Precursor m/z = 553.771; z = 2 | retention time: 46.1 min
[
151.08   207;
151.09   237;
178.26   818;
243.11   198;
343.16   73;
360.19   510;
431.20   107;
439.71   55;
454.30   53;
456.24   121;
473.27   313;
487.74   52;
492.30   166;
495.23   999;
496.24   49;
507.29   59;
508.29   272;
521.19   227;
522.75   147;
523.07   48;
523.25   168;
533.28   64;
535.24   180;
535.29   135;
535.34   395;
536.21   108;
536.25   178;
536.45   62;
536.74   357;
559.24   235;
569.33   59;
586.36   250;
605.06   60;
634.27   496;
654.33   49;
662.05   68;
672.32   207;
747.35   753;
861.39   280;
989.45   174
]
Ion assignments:
b6: 747.35
y3: 360.19
b5: 634.27
y4: 473.27
b7: 861.39
y5: 586.36
b4: 521.19
y4-NH3: 456.24
y3-NH3: 343.16
y5-NH3: 569.33
Plausible peptides:
1. EEDFILNNL | high
Calculated mass: 1105.5292 Da; Intensity explained: 34%; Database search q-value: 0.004; Source protein: DmX-like protein 1 (DMXL1, Q9Y485); Neutral mass: 1105.527 Da; Residues the ladder does not order: E1-F4, N8-L9

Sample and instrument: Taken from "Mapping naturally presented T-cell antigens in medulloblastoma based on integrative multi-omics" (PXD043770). Source species: Homo sapiens. Conditions of this sample: material: brain tumor tissue; clinical group: medulloblastoma; extract: HLA class I immunoprecipitation (W6/32). The spectra come from peptides that were not subjected to protease digestion. MS instrument: Orbitrap Fusion Lumos | fragmentation: CID.